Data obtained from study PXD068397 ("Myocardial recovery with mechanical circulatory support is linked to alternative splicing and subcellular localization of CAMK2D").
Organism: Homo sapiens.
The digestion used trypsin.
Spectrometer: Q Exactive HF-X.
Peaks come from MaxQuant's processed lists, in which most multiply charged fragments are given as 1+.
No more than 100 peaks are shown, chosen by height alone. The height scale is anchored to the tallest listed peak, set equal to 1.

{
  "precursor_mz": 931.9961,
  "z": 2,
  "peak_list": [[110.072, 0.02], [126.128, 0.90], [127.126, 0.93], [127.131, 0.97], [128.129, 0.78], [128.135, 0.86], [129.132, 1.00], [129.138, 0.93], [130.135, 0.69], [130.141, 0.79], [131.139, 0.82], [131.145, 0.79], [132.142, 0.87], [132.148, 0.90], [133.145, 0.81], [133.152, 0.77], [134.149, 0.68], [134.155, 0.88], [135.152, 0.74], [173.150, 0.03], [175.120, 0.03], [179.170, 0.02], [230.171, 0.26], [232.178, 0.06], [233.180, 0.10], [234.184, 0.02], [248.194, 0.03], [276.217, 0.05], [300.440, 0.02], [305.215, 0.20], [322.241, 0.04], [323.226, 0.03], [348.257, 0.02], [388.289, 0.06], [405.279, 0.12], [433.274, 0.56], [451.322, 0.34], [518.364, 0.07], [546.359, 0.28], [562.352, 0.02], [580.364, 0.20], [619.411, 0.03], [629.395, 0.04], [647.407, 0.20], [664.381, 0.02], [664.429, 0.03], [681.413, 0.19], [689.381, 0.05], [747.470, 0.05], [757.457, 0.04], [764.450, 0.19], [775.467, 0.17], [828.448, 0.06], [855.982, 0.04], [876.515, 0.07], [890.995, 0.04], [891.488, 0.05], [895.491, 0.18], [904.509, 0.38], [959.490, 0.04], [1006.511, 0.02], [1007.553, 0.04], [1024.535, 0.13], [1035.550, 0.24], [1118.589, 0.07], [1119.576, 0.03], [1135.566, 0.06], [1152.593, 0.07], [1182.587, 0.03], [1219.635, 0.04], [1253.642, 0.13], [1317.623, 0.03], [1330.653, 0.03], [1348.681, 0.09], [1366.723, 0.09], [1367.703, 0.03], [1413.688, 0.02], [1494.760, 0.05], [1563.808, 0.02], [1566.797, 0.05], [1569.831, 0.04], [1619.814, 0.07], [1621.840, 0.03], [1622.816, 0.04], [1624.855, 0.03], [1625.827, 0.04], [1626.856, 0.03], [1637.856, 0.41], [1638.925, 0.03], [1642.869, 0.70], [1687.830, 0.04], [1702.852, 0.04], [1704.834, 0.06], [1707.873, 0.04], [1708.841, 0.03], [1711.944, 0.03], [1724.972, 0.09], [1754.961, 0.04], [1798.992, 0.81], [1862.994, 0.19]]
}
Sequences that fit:
- [TMTpro]-QLTQEMM[Oxidation]TEK[TMTpro]: 99%
Formula: C66[13C]14H137N15[15N]4O26S2 | Calculated monoisotopic mass: 1861.9775 Da | Precursor mass error: +0.1 ppm | Intensity explained: 83% | Source protein: Kinectin (KTN1, Q86UP2) | Position in protein: 357-366 | Order not shown by the fragments: none
Explained peaks:
m/z 129.132: reporter
m/z 127.131: reporter
m/z 127.126: reporter
m/z 129.138: reporter
m/z 126.128: reporter
m/z 132.148: reporter
m/z 134.155: reporter
m/z 132.142: reporter
m/z 128.135: reporter
m/z 131.139: reporter
m/z 133.145: reporter
m/z 131.145: reporter
m/z 130.141: reporter
m/z 128.129: reporter
m/z 133.152: reporter
m/z 135.152: reporter
m/z 130.135: reporter
m/z 134.149: reporter
m/z 433.274: b1
m/z 904.509: b5
m/z 451.322: y1
m/z 546.359: b2
m/z 1035.550: b6
m/z 305.215: whole tag
m/z 647.407: b3
m/z 580.364: y2
m/z 764.450: y4-CH4SO
m/z 681.413: y3
m/z 1862.994: p
m/z 895.491: y5-CH4SO
m/z 775.467: b4
m/z 1253.642: y8-CH4SO
m/z 1024.535: y6-CH4SO
m/z 405.279: a1
m/z 1366.723: y9-CH4SO
m/z 1348.681: b9-CH4SO
m/z 1118.589: b7-CH4SO
m/z 876.515: a5
m/z 1152.593: y7-CH4SO
m/z 518.364: a2
m/z 828.448: y4
m/z 747.470: a4
m/z 959.490: y5
m/z 1007.553: a6
m/z 629.395: b3-H2O
m/z 1219.635: b8-CH4SO
m/z 757.457: b4-H2O
m/z 619.411: a3
m/z 1182.587: b7
m/z 1413.688: y9-NH3
m/z 562.352: y2-H2O
m/z 664.381: y3-NH3